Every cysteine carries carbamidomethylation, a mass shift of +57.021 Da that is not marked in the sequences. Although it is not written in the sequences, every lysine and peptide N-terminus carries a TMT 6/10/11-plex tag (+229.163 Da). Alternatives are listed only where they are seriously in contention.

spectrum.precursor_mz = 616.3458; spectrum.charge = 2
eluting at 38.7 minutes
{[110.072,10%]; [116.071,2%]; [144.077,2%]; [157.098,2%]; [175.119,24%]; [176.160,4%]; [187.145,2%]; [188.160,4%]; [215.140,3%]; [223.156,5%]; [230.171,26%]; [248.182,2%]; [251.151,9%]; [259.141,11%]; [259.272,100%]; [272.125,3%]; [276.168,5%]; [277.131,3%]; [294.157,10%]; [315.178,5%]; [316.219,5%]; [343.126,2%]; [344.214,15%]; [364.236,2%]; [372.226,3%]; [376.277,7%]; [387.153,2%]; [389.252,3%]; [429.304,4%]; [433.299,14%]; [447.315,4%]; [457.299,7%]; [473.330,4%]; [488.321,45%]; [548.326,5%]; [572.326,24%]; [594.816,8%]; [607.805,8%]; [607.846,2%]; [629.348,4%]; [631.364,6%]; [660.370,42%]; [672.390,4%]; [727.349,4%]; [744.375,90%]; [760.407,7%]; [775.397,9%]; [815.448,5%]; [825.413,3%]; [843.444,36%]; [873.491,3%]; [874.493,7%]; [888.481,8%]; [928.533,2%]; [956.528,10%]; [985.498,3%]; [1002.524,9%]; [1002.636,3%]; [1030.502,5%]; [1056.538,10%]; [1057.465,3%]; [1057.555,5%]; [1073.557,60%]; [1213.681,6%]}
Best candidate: NLDGDVITR
Chance of being right: 0.99
Modified residues: only the fixed ones | Formula: C49[13C]4H91N14[15N]O18 | Intensity explained: 53% | Bonds covered: 8 of 8 | Observed mass: 1230.677 Da
Marked peaks: y1 (175.119), int(IT-CO) (187.145), int(IT) (215.140), whole tag (230.171), y2-NH3 (259.141), int(GDV) (272.125), y2 (276.168), a1 (316.219), b1 (344.214), y3-NH3 (372.226), int(DGDV) (387.153), y3 (389.252), a2 (429.304), b2 (457.299), y4 (488.321), b3 (572.326), b4 (629.348), y6 (660.370), b5-NH3 (727.349), b5 (744.375), y7 (775.397), a6 (815.448), b6 (843.444), y8 (888.481), a7 (928.533), b7 (956.528)

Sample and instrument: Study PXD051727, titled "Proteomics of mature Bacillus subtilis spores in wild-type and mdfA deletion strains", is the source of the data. Biological source: Bacillus subtilis PY79. Sample conditions: strain: PY79; material: mature spores; extract: high pH reversed-phase peptide fraction; fraction: 1. Protease for the digest: trypsin. The data come from Orbitrap Fusion.